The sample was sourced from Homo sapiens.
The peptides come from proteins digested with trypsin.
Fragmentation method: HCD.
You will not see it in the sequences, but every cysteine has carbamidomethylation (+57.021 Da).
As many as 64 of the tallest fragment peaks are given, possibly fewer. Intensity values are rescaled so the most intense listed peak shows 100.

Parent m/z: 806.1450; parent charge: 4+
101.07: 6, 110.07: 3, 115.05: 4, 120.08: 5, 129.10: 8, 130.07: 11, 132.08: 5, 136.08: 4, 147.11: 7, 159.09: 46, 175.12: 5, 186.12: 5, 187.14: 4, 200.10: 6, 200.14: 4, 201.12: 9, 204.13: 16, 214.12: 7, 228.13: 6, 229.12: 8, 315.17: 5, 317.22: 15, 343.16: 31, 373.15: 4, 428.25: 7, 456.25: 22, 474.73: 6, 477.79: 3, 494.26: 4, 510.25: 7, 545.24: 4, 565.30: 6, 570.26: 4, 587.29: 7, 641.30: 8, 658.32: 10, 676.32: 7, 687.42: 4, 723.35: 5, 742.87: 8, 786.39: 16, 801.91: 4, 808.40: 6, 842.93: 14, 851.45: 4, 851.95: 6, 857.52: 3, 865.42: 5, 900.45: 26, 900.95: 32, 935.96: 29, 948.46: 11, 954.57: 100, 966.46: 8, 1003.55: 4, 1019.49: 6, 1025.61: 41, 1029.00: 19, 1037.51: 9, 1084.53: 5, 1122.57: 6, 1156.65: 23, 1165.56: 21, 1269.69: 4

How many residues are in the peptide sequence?
Peptide length = 28 residues.

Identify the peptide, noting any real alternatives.
(carb)-AVTLHDQGTAQWADLSSQFYLREEDIGK
Confidence: very high, 99%

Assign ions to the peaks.
W immonium 159.09; y15²⁺ isotope 900.95; y16²⁺ 935.96; y15²⁺ 900.45; b11 1165.56; y17²⁺ 1029.00; y13²⁺ 786.39; y2 204.13; y3 317.22; y14²⁺ 842.93; b9-H2O 948.46; int(VT) 201.12; b10 1037.51; y1-H2O 129.10; int(DL) 229.12; y12²⁺ 742.87; b9 966.46; b2 214.12; b4 428.25; b12²⁺ 676.32; b10-H2O²⁺ 510.25; y1 147.11; y9 1122.57; Q immonium 101.07; b7 808.40; int(AQ) 200.10; b10-H2O 1019.49; b9-H2O²⁺ 474.73; b8 865.42; a2 186.12; F immonium 120.08; b3 315.17; y18-NH3²⁺ 1084.53; b1 115.05; int(WAD) 373.15; Y immonium 136.08; H immonium 110.07

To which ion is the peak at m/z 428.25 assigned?
m/z 428.25 is due to b4, that is, the first 4 residues (AVTL), charge 1+.